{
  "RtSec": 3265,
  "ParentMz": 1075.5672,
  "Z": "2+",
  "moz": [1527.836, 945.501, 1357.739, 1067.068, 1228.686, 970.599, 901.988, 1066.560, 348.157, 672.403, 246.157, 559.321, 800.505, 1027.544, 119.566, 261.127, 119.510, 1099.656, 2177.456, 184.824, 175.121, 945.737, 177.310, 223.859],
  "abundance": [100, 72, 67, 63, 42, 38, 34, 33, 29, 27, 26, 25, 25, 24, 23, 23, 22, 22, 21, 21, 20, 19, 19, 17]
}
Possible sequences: {"PYSFQGLEEEGLKLLAEAR": "near certain"}
Modified residues: none; Elemental formula: C97H152N24O31; Monoisotopic mass: 2149.1055 Da; Error: +6.7 ppm; Bonds covered: 12 of 18; Residues the ladder does not order: P1-Y2, F4-Q5, G6-L7, G11-L12, L15-E17
Assignments:
mz,ion
175.12,y1
246.16,y2
261.13,b2
348.16,b3
559.32,y5
672.40,y6
800.51,y7
901.99,y16++
945.50,y17++
970.60,y9
1066.56,prec-H2O++
1067.07,prec-NH3++
1099.66,y10
1228.69,y11
1357.74,y12
1527.84,y14

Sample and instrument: Source species: Desulfofundulus sp. TPOSR. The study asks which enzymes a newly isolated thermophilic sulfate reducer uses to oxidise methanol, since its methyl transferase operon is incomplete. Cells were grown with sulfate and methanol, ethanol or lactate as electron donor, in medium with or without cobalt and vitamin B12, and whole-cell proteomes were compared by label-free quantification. Cleaved with trypsin. Instrument: Orbitrap Exploris 480 (fragmentation by HCD).